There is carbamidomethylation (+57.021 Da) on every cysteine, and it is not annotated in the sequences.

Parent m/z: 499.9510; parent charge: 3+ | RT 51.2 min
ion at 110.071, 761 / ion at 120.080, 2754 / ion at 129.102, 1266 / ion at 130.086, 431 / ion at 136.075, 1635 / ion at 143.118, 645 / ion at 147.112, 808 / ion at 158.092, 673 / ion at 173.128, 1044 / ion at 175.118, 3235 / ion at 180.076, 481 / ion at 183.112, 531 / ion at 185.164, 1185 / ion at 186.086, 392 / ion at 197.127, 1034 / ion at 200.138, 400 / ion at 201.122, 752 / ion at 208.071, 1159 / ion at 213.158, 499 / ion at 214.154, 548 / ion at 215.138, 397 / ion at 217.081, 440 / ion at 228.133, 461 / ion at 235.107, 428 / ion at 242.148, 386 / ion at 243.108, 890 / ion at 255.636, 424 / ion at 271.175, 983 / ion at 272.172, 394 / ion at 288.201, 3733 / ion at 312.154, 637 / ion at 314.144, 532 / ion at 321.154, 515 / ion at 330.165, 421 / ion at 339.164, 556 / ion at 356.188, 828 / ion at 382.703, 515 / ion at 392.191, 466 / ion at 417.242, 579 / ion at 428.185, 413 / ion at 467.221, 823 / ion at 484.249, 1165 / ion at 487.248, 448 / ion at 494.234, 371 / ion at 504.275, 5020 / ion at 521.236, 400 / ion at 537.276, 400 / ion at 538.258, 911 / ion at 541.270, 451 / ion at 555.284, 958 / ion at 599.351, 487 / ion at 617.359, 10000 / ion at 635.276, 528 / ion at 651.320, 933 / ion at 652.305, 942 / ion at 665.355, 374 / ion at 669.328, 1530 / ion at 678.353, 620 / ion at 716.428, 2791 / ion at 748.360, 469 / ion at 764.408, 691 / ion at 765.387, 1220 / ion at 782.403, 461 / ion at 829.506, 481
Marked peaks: y1+ +R = 175.12; y2+ +I = 288.20; y3+ +E = 417.24; y4+ +S = 504.28; y5+ +I = 617.36; y6+ +V = 716.43; y7+ +L = 829.51; b2+ +QL = 242.15; b3+ +N = 356.19; b4+ +Q = 484.25; b5+ +A = 555.28; b6+ +N = 669.33; b7+ +L = 782.40; y1-NH3+ = 158.09; y2-NH3+ = 271.18; y4-NH3+ = 487.25; y5-H2O+ = 599.35; b3-NH3+ = 339.16; b4-NH3+ = 467.22; b5-H2O+ = 537.28; b5-NH3+ = 538.26; b6-H2O+ = 651.32; b6-NH3+ = 652.31; b7-H2O+ = 764.41; b7-NH3+ = 765.39; a2+ = 214.15; int IS-CO = 173.13; int IS-H2O = 183.11; int LV-CO = 185.16; int AN = 186.09; int LN-CO = 200.14; int IS = 201.12; int LV = 213.16; int SE = 217.08; int LN = 228.13; int NQ = 243.11; int ISE-H2O = 312.15; int NQA = 314.14; int ISE = 330.17; int NQAN = 428.19
Candidate: QLNQANLVISEIR, confident, 99%
Modifications: none
Molecular formula: C64H112N20O21
Calculated mass: 1496.8311 Da
Mass error: +0.1 ppm
Share of listed intensity explained: 74%
Backbone bonds with an ion: 11 of 12
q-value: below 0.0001
Organism: Phaeodactylum tricornutum
Precursor neutral mass: 1496.831 Da

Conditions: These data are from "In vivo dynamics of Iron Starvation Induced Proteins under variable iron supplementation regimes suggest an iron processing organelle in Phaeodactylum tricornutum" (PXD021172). Organism: Phaeodactylum tricornutum. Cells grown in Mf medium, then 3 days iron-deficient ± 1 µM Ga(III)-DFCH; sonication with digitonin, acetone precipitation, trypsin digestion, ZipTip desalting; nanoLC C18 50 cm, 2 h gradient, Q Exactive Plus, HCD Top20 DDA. Conditions of this sample: material: cells. Proteolysis: trypsin. The data come from Q Exactive Plus.